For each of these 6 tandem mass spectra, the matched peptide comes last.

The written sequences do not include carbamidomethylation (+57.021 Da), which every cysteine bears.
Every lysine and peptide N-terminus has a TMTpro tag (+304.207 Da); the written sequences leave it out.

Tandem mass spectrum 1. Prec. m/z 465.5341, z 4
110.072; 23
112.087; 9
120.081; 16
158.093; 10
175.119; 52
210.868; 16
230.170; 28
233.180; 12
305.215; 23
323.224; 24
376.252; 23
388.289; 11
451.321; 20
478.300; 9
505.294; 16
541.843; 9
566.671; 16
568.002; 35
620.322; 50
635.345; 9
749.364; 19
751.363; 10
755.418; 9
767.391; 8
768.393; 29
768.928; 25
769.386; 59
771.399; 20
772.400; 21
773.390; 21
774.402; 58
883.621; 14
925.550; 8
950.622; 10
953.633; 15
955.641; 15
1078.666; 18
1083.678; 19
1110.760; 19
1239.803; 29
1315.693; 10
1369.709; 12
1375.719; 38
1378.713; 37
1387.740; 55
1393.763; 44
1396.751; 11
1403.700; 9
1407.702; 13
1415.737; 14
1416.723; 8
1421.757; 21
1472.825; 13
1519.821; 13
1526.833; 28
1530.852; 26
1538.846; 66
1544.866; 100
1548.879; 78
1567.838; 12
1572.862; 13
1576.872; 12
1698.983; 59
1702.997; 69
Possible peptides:
#1 AEDEARKK	very likely
Formula: C62[13C]21H142N16[15N]6O24
Calculated mass: 1858.1094 Da
Source protein: Troponin T, cardiac muscle (TNNT2, P45379)
Interpreted peaks: imm. R-NH3 at 112.09, tag ion at 305.22, b1 at 376.25, y1 at 451.32, b2 at 505.29, b3 at 620.32, b4 at 749.36, y2 at 883.62, y4 at 1110.76, y5 at 1239.80

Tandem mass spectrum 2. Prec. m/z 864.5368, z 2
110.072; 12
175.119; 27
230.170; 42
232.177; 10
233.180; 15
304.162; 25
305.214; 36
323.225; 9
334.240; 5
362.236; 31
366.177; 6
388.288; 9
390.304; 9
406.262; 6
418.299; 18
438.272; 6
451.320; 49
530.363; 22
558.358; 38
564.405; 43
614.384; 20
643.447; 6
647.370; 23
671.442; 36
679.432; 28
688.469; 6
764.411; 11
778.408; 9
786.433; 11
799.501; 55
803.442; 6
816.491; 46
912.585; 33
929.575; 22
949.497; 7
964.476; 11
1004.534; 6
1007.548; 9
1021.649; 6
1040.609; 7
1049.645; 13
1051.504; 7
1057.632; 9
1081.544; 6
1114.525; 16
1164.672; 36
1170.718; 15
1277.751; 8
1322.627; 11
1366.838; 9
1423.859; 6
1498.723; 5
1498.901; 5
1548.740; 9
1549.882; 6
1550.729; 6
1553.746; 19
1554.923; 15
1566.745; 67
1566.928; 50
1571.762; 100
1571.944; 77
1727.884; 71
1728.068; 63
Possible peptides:
#1 GPVLQLHDLK	near certain
Formula: C67[13C]14H136N16[15N]4O20
Calculated mass: 1727.0591 Da
Source protein: Cell surface glycoprotein MUC18 (MCAM, P43121)
Interpreted peaks: imm. H at 110.07, tag ion at 305.21, a1 at 334.24, b1 at 362.24, int(LHD) at 366.18, int(PVLQ) at 438.27, y1 at 451.32, a3 at 530.36, b3 at 558.36, y2 at 564.41, a4 at 643.45, b4 at 671.44, y3 at 679.43, b5 at 799.50, y4 at 816.49, b6 at 912.59, y5 at 929.58, a7 at 1021.65, y6-NH3 at 1040.61, b7 at 1049.65, y6 at 1057.63, b8 at 1164.67, y7 at 1170.72, b9 at 1277.75, y9 at 1366.84, prec at 1728.07

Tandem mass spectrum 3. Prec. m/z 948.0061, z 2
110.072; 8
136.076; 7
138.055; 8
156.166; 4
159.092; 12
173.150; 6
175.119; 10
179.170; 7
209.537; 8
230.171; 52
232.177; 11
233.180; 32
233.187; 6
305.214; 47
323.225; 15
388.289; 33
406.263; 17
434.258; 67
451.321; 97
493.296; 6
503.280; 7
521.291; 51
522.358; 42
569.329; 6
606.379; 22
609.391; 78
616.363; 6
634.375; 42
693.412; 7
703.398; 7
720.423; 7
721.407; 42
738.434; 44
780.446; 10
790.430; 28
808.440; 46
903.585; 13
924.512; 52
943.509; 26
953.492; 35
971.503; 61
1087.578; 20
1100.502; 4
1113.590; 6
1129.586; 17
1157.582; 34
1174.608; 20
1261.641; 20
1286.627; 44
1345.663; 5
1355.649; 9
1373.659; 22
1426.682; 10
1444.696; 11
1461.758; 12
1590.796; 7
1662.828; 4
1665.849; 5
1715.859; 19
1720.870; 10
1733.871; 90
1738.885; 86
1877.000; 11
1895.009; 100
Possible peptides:
#1 ESLSSYWESAK	near certain
Formula: C73[13C]14H133N15[15N]4O27
Calculated mass: 1893.9969 Da
Source protein: Apolipoprotein C-II (APOC2, P02655)
Interpreted peaks: imm. Y at 136.08, imm. W at 159.09, tag ion at 305.21, a1 at 406.26, b1 at 434.26, y1 at 451.32, a2 at 493.30, b2-H2O at 503.28, b2 at 521.29, y2 at 522.36, a3 at 606.38, y3 at 609.39, b3-H2O at 616.36, b3 at 634.38, a4 at 693.41, b4-H2O at 703.40, y4-H2O at 720.42, b4 at 721.41, y4 at 738.43, a5 at 780.45, b5-H2O at 790.43, b5 at 808.44, y5 at 924.51, a6 at 943.51, b6-H2O at 953.49, b6 at 971.50, y6 at 1087.58, a7 at 1129.59, b7 at 1157.58, y7 at 1174.61, y8 at 1261.64, b8 at 1286.63, a9 at 1345.66, b9-H2O at 1355.65, b9 at 1373.66, b10-H2O at 1426.68, b10 at 1444.70, y10 at 1461.76, prec at 1895.01

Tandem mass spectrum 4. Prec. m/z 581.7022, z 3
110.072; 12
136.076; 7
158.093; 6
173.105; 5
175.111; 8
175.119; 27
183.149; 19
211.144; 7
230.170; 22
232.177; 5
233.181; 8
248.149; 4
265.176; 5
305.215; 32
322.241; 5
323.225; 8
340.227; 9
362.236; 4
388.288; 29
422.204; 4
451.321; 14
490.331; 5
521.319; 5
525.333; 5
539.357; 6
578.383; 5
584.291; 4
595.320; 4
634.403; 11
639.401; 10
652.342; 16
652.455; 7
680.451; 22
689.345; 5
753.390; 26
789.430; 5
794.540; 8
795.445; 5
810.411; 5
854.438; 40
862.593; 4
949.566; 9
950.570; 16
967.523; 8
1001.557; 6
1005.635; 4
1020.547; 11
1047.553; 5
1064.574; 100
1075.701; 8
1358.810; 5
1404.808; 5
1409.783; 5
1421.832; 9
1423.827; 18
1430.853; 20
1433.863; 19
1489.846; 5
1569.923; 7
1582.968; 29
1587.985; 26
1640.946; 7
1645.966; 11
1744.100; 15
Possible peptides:
#1 GKPNVTSK	very likely
Formula: C59[13C]21H138N14[15N]6O21
Calculated mass: 1742.0872 Da
Source protein: A-kinase anchor protein 6 (AKAP6, Q13023)
Interpreted peaks: tag ion at 305.22, b1 at 362.24, y1 at 451.32, y3 at 639.40, b2 at 794.54, y6 at 949.57, b4 at 1005.64

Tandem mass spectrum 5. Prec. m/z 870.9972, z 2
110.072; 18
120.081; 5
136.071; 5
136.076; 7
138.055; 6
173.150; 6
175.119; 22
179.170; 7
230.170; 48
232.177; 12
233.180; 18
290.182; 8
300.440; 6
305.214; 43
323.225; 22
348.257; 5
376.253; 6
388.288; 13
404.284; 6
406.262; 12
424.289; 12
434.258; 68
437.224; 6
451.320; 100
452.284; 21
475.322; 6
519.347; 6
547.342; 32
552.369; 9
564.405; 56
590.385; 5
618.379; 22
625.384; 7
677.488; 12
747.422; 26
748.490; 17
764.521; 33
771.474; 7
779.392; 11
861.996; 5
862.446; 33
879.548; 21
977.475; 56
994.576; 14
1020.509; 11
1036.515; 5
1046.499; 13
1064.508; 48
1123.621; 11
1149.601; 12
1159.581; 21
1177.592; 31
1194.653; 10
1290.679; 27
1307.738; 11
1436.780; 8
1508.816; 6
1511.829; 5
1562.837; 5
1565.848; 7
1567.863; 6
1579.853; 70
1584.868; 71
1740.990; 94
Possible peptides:
#1 ELAEDDSILK	near certain
Formula: C64[13C]14H131N13[15N]4O26
Calculated mass: 1739.9802 Da
Source protein: ATP synthase F(0) complex subunit e, mitochondrial (ATP5ME, P56385)
Interpreted peaks: tag ion at 305.21, a1 at 406.26, b1 at 434.26, y1 at 451.32, a2 at 519.35, b2 at 547.34, y2 at 564.41, a3 at 590.39, b3 at 618.38, y3 at 677.49, b4 at 747.42, y4 at 764.52, prec-H2O++ at 862.00, b5 at 862.45, y5 at 879.55, b6 at 977.48, y6 at 994.58, a7 at 1036.52, b7-H2O at 1046.50, b7 at 1064.51, y7 at 1123.62, a8 at 1149.60, b8-H2O at 1159.58, b8 at 1177.59, y8 at 1194.65, b9 at 1290.68, y9 at 1307.74, prec at 1740.99

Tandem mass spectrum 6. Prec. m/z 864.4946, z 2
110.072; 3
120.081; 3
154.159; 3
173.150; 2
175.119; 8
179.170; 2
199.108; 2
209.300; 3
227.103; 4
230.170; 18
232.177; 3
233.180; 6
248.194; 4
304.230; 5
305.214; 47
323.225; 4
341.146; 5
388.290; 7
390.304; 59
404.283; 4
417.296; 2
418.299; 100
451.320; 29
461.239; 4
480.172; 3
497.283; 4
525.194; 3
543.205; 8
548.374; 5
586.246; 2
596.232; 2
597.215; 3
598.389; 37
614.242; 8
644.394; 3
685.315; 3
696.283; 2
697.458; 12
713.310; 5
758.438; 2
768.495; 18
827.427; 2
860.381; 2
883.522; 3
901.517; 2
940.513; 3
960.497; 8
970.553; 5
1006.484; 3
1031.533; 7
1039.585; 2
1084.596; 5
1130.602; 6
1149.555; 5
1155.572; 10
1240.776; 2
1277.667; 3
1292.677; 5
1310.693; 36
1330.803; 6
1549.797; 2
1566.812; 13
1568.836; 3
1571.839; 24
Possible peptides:
#1 IPENSDAVFK	near certain
Formula: C66[13C]14H128N14[15N]4O23
Calculated mass: 1726.9751 Da
Source protein: Isoform 6 of Titin (TTN, Q8WZ42-6)
Interpreted peaks: imm. F at 120.08, int(PE-CO) at 199.11, int(PE) at 227.10, tag ion at 305.21, int(PEN) at 341.15, a1 at 390.30, b1 at 418.30, y1 at 451.32, int(PENSD) at 543.21, y2 at 598.39, int(PENSDA) at 614.24, b3 at 644.39, y3 at 697.46, b4 at 758.44, y4 at 768.50, y5 at 883.52, b6 at 960.50, y6 at 970.55, b7 at 1031.53, y7 at 1084.60, b8 at 1130.60, b9 at 1277.67, y9-H2O at 1292.68, y9 at 1310.69

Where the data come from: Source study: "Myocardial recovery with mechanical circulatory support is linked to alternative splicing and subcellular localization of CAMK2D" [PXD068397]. Derived from Homo sapiens. Enzyme: trypsin. Spectra from Q Exactive HF-X. Multiply charged fragments may be listed at their singly charged m/z, since the data were charge-deconvoluted.